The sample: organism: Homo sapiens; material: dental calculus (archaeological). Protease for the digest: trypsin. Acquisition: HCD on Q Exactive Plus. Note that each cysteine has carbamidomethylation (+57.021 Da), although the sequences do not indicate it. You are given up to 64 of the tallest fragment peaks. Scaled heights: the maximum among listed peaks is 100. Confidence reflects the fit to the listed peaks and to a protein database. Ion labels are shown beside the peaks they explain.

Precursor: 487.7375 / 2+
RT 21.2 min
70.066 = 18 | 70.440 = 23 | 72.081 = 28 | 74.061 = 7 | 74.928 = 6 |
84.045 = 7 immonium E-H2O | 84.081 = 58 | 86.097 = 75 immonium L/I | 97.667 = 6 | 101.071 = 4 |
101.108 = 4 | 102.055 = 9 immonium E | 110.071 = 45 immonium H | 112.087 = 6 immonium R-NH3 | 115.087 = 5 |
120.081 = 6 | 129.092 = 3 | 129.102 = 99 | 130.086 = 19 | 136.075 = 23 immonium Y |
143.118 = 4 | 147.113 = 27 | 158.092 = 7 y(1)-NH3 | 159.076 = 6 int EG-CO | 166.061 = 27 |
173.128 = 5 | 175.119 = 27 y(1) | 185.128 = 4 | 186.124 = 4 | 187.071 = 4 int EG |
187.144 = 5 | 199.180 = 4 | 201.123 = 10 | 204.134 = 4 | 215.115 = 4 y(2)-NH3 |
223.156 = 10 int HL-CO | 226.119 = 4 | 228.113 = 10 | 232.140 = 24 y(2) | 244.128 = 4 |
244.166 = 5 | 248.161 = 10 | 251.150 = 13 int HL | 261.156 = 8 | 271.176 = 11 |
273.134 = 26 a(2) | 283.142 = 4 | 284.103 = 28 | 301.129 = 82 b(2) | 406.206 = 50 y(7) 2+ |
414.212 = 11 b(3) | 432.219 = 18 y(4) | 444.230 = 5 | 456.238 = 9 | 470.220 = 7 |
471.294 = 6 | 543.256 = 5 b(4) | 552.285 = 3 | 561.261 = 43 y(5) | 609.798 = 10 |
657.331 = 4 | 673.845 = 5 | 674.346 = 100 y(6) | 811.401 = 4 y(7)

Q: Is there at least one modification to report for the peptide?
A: Modifications to report: none.

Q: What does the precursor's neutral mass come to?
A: Using (m/z − 1.00728) × 2, the mass is 973.460 Da.

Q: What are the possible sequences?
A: {"YHLEAEGR": 0.99}

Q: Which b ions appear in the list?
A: b2, b3 and b4.

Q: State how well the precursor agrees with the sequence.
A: The calculated m/z comes out at 487.7381, for an error of -1.3 ppm.